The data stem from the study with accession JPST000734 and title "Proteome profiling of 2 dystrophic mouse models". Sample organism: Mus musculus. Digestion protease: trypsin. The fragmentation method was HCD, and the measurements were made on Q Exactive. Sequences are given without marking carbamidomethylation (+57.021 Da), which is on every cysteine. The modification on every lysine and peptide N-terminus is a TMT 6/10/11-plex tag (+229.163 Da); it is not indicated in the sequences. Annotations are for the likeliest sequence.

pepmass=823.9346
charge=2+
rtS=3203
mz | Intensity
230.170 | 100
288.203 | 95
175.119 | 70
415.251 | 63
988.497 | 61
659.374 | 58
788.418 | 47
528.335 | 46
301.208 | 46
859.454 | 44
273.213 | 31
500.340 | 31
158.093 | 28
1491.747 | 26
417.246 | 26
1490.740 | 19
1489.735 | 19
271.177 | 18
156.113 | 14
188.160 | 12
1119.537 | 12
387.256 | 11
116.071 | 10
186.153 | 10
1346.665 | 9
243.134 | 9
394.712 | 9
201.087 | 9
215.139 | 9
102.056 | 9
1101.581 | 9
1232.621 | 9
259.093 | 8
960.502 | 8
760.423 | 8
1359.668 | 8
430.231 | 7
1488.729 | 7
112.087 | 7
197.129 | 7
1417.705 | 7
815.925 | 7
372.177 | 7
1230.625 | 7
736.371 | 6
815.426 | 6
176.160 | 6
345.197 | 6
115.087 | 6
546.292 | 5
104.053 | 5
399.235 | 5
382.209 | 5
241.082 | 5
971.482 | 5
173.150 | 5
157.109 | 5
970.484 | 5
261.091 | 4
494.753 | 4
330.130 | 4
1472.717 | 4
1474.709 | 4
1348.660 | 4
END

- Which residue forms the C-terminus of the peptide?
  Arginine (R)

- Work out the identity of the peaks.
  102.056: immonium E, 104.053: immonium M, 112.087: immonium R-NH3, 157.109: y(1)-H2O, 158.093: y(1)-NH3, 175.119: y(1), 201.087: internal Q[+0.9840]A, 215.139: internal EI-CO, 230.170: intact tag, 241.082: internal EE-H2O, 243.134: internal EI, 259.093: internal EE, 261.091: internal MQ[+0.9840], 271.177: y(2)-NH3, 273.213: a(1), 288.203: y(2), 301.208: b(1), 330.130: internal Q[+0.9840]AE, 372.177: internal EIE, 387.256: a(2), 394.712: y(6) 2+, 399.235: y(3)-H2O, 415.251: b(2), 417.246: y(3), 430.231: y(7) 2+, 494.753: y(8) 2+, 500.340: a(3), 528.335: b(3), 546.292: y(4), 659.374: b(4), 760.423: a(5), 788.418: b(5), 815.426: p-NH3 2+, 815.925: p-NH3 2+ 13C, 859.454: b(6), 960.502: a(7), 970.484: b(7)-H2O, 971.482: b(7)-H2O 13C, 988.497: b(7), 1101.581: b(8), 1119.537: y(9), 1230.625: b(9), 1232.621: y(10), 1346.665: y(11), 1359.668: b(10)

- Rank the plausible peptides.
  ANLMQ[+0.9840]AEIEELR (85%)

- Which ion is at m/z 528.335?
  m/z 528.335, ion b(3), the first 3 residues (ANL), charge 1+.

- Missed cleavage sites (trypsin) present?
  None.

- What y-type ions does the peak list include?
  y1, y2, y3, y4, y6, y7, y8, y9, y10 and y11.

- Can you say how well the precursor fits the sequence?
  Taking 823.9347 as the calculated m/z, the error equals -0.1 ppm.